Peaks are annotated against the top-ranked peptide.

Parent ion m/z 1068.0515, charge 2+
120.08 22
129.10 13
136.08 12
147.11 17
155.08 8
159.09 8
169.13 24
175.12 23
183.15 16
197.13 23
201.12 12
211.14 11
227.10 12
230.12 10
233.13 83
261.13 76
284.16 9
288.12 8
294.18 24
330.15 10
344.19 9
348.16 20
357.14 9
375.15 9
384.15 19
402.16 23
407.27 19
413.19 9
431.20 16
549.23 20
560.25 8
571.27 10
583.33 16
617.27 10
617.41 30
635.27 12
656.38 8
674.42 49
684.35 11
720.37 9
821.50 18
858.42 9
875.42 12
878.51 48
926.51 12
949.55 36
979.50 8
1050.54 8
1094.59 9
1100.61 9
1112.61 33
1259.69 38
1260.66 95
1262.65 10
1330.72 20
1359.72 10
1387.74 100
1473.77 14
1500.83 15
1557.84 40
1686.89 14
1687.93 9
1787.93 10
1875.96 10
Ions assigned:
147.11	y1+ +K
294.18	y2+ +F
407.27	y3+ +L
674.42	y6+ +GPI
821.50	y7+ +F
878.51	y8+ +G
949.55	y9+ +A
1112.61	y10+ +Y
1259.69	y11+ +F
1330.72	y12+ +A
1387.74	y13+ +G
1500.83	y14+ +I
1557.84	y15+ +G
1686.89	y16+ +E
1787.93	y17+ +T
261.13	b2+ +M[Oxidation]L
348.16	b3+ +S
635.27	b6+ +TEG
129.10	y1-H2O+
197.13	b2-CH4SO+
284.16	b3-CH4SO+
330.15	b3-H2O+
431.20	b4-H2O+
233.13	a2+
155.08	int. GP
183.15	int. PI-CO
201.12	int. LS
211.14	int. PI
288.12	int. TEG
120.08	imm(F)
136.08	imm(Y)
Peptide candidates:
1. M[Oxidation]LSTEGIGAFYAGFGPILFK (prob. 99%)
Chemical formula: C102H151N21O27S | Monoisotopic mass: 2134.0809 Da | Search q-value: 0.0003 | Protein match: Mitochondrial phosphate carrier protein (MIR1_2, A0ABP0CL99) | Residues: 167-186 | Precursor neutral mass: 2134.088 Da

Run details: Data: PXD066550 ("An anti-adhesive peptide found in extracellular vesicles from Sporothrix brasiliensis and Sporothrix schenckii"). organism=Sporothrix sp. The digest was prepared with trypsin. Setup: Orbitrap Exploris 480, HCD.